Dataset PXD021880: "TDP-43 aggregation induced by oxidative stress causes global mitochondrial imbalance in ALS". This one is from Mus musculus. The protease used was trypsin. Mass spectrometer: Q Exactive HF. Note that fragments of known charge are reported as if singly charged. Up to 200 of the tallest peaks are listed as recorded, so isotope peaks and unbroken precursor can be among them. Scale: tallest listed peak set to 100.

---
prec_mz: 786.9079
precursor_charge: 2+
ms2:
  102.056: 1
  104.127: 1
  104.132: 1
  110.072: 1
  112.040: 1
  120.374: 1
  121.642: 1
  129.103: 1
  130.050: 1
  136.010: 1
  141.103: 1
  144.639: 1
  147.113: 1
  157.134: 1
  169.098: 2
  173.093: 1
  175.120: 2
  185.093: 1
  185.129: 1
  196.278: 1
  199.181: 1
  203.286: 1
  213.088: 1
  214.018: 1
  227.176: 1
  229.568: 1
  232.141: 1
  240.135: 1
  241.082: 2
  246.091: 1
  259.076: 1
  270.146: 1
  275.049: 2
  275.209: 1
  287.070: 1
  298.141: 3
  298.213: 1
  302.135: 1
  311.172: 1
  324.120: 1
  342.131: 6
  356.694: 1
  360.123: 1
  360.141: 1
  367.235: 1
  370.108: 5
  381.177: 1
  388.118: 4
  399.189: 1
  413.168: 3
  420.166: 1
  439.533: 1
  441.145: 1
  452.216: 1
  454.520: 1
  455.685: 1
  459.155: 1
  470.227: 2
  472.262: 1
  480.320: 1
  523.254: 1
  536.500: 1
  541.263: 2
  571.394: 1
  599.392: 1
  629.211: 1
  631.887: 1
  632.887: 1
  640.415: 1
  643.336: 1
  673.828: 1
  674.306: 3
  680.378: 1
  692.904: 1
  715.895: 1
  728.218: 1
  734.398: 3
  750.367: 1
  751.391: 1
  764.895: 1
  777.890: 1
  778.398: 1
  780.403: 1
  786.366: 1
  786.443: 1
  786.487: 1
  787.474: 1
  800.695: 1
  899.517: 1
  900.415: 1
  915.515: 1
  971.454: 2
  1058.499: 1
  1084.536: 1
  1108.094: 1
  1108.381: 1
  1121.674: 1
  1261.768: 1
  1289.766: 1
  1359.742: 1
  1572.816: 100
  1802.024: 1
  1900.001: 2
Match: LLAC(+71.04)IASRPGQC(+57.02)GR (doubtful)
Labelled peaks:
m/z 175.12: y1
m/z 199.18: a2
m/z 227.18: b2
m/z 232.14: y2
m/z 298.21: b3
m/z 472.26: b4
m/z 673.83: y12 2+
m/z 674.31: y6
m/z 777.89: precursor-H2O 2+
m/z 778.40: precursor-H2O 2+ 13C
m/z 899.52: b8
m/z 900.42: y8-NH3
m/z 971.45: y9-NH3
m/z 1084.54: y10-NH3
m/z 1572.82: precursor